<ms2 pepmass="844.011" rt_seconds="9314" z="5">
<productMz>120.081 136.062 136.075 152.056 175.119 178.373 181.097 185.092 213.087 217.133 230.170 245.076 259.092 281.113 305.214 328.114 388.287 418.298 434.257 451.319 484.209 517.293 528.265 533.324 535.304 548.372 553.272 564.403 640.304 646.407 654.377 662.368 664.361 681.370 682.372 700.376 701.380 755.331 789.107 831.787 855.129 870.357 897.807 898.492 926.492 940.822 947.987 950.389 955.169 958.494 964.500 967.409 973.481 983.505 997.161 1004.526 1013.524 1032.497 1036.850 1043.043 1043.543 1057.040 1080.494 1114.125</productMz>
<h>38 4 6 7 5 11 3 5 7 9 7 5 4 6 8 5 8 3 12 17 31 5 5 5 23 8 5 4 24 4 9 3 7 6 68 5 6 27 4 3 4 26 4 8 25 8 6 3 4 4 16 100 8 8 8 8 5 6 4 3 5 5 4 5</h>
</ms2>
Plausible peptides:
  [TMTpro]-ETFPFPTTLDIDK[TMTpro]LHES[Phospho]EEAFIPDDSSQYR 75%
  [TMTpro]-ETFPFPTT[Phospho]LDIDK[TMTpro]LHESEEAFIPDDSSQYR 10%
  [TMTpro]-ETFPFPT[Phospho]TLDIDK[TMTpro]LHESEEAFIPDDSSQYR 10%
The site of the modification is ambiguous.
Protein: Small membrane A-kinase anchor protein (Q9CPS8)
Protein positions: 8-37
Protein's organism: Mus musculus
Measured neutral mass: 4215.019 Da
Identified fragments (best match): 175.119 y1 | 553.272 y4 | 640.304 y5 | 755.331 y6 | 870.357 y7 | 967.409 y8 | 484.209 y8(2+) | 1080.494 y9 | 434.257 b1 | 535.304 b2 | 682.372 b3 | 926.492 b5 | 1114.125 b14(2+) | 831.787 b16(3+) | 973.481 b19(3+) | 997.161 b20(3+) | 950.389 y8-NH3 | 517.293 b2-H2O | 664.361 b3-H2O | 654.377 a3 | 898.492 a5 | 185.092 internal PD-CO | 213.087 internal PD | 259.092 internal EE | 328.114 internal PDD | 528.265 internal PTTLD | 120.081 immonium F | 136.075 immonium Y | 305.214 tag ion

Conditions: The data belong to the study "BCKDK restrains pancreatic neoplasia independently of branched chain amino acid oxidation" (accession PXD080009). Organism(s): Mus musculus. Conditions of this sample: material: pancreas tissue; extract: phosphopeptide enrichment (Fe-NTA). Protein digestion was performed with trypsin. Precursors were fragmented using HCD; instrument: Orbitrap Fusion Lumos.